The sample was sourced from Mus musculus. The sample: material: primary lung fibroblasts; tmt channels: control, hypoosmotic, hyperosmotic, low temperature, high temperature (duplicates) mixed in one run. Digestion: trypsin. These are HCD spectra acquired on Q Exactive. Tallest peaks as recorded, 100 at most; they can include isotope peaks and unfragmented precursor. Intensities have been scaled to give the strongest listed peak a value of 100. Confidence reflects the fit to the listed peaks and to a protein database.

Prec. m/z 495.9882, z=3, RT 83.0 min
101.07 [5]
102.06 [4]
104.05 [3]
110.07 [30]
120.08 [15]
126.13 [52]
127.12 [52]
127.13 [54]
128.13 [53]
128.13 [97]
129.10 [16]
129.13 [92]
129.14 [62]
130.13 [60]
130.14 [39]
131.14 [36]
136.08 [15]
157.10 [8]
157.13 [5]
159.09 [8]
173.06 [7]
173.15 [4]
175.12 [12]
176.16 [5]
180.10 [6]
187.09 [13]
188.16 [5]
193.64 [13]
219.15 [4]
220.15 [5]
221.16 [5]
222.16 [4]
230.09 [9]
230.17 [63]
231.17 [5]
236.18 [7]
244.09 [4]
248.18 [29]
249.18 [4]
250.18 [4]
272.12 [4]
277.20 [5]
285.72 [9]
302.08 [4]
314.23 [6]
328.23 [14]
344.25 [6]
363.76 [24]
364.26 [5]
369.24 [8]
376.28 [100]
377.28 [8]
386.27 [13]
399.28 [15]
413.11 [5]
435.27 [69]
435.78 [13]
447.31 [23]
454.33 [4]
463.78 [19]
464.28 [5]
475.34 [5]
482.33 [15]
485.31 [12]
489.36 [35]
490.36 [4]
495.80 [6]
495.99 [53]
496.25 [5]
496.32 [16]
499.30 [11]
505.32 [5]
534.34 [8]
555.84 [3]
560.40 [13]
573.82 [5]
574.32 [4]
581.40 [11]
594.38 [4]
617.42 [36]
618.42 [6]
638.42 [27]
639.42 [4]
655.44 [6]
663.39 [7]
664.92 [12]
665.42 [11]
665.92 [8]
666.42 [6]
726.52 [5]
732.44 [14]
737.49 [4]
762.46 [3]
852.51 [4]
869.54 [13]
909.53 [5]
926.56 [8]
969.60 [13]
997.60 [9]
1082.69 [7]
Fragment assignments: 376.28 -> y1 +K(+229.16), 489.36 -> y2 +I, 560.40 -> y3 +A, 617.42 -> y4 +G, 732.44 -> y5 +D, 386.27 -> b1 +(+229.16)-R, 193.64 -> b1++, 250.18 -> b2++ +I, 655.44 -> b4 +VG, 328.23 -> b4++, 869.54 -> b6 +VD, 435.27 -> b6++, 926.56 -> b7 +G, 463.78 -> b7++, 997.60 -> b8 +A, 499.30 -> b8++, 555.84 -> b9++ +I, 1082.69 -> y9-H2O, 482.33 -> b2-NH3, 581.40 -> b3-NH3, 638.42 -> b4-NH3, 737.49 -> b5-NH3, 369.24 -> b5-NH3++, 852.51 -> b6-NH3, 909.53 -> b7-NH3, 969.60 -> a8, 495.99 -> precursor+++, 129.10 -> VG-CO internal, 157.10 -> VG internal, 173.06 -> DG internal, 244.09 -> DGA internal, 272.12 -> GVD internal, 230.17 -> whole tag, 126.13 -> tag reporter, 127.12 -> tag reporter, 127.13 -> tag reporter, 128.13 -> tag reporter, 128.13 -> tag reporter, 129.13 -> tag reporter, 129.14 -> tag reporter, 130.13 -> tag reporter, 130.14 -> tag reporter, 131.14 -> tag reporter, 231.17 -> whole tag 13C, 377.28 -> y1 13C, 435.78 -> b6++ 13C, 464.28 -> b7++ 13C, 490.36 -> y2 13C, 496.32 -> precursor+++ 13C, 618.42 -> y4 13C, 639.42 -> b4-NH3 13C
Putative peptide: (+229.16)-RIVGVDGAIK(+229.16)
Probability correct: 99%
Modifications: a TMT 6/10/11-plex tag on the N-terminus and a TMT 6/10/11-plex tag on K10
Elemental formula: C61[13C]8H122N16[15N]2O17
Theoretical neutral mass: 1484.9444 Da
Mass error: -1.1 ppm
Cleavages seen: 8 of 9
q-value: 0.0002
Protein: E3 ubiquitin-protein ligase HECTD1 (Hectd1, Q69ZR2)
Protein positions: 91-100
Organism: Mus musculus